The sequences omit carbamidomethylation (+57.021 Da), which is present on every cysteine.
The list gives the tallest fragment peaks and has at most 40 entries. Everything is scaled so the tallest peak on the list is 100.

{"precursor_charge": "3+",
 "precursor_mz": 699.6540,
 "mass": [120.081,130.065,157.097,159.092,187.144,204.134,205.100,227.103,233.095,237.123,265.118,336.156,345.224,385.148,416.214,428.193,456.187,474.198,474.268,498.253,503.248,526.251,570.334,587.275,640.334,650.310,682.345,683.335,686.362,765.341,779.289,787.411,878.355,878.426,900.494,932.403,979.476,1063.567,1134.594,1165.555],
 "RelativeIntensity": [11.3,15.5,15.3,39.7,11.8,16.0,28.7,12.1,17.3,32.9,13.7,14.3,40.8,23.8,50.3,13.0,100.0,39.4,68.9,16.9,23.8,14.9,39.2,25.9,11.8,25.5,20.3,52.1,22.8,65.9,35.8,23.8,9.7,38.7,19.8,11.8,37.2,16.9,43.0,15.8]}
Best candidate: TMETGPTDVWTLDFSPDGK - 99%
Precursor mass error: -0.3 ppm
Intensity explained: 34%
Bond coverage: 9 of 18
Measured neutral mass: 2095.940 Da
Residues whose order the peaks leave open: T1-M2, E3-V9, P16-D17, G18-K19
Peaks accounted for:
120.08	imm F
159.09	imm W
204.13	y2
205.10	a2
233.10	b2
416.21	y4
503.25	y5
650.31	y6
765.34	y7
878.43	y8
932.40	b9
979.48	y9
1165.56	y10

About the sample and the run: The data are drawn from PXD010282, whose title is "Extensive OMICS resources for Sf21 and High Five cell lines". Species in the dataset: Spodoptera frugiperda and Trichoplusia ni. Conditions of this sample: strain: High Five; material: cells; extract: tryptic peptides, high pH reversed-phase prefractionated; method: MaxQuant Andromeda peak list, HCD FTMS. Proteins were subjected to digestion with trypsin. Where isotope peaks gave a fragment's charge, it was converted to its singly charged m/z.